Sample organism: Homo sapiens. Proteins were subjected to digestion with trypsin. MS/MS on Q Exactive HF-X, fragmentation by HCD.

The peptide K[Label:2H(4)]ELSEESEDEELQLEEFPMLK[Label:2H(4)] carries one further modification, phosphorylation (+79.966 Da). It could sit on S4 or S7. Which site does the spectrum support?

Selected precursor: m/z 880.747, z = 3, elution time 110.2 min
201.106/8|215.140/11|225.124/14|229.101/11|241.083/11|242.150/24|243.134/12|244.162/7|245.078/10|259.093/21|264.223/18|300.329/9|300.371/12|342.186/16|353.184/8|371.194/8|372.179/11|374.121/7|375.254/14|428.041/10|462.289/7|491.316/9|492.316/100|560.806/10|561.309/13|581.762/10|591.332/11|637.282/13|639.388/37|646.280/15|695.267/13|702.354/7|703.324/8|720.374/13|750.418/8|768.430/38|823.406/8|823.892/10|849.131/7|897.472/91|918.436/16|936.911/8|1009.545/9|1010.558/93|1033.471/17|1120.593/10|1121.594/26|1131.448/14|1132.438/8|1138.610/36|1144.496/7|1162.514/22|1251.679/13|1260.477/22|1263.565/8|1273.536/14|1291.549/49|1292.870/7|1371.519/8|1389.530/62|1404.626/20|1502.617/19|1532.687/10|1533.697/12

The modification is assigned to S7: K[Label:2H(4)]ELSEES[Phospho]EDEELQLEEFPMLK[Label:2H(4)]. S7, not S4, is consistent with b4+ at 462.289, b5+ at 591.332 and b6+ at 720.374.

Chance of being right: 0.99
Annotation:
- y2+, 264.223
- y4+, 492.316
- y5+, 639.388
- y6+, 768.430
- y7+, 897.472
- y8+, 1010.558
- y9+, 1138.610
- b3+, 375.254
- b4+, 462.289
- b5+, 591.332
- b6+, 720.374
- b9+, 1131.448
- b10+, 1260.477
- b11+, 1389.530
- b11++, 695.267
- b12+, 1502.617
- b15++, 936.911
- y6-H2O+, 750.418
- y9-H2O+, 1120.593
- y9-NH3+, 1121.594
- y9-H2O++, 560.806
- b2-H2O+, 244.162
- b8-H3PO4+, 918.436
- b9-H3PO4+, 1033.471
- b10-H3PO4+, 1162.514
- b10-H3PO4++, 581.762
- b11-H3PO4+, 1291.549
- b11-H2O+, 1371.519
- b11-H3PO4++, 646.280
- b12-H3PO4+, 1404.626
- b13-H3PO4+, 1532.687
- int PM-CO, 201.106
- int EL-CO, 215.140
- int EL-H2O, 225.124
- int PM, 229.101
- int EE-H2O, 241.083
- int LQ, 242.150
- int EL, 243.134
- int ED, 245.078
- int EE, 259.093
- int PML, 342.186
- int ELQ-H2O, 353.184
- int ELQ, 371.194
- int EEL, 372.179
- int EDE, 374.121
- y9-H2O++ isotope, 561.309
- b13-H3PO4+ isotope, 1533.697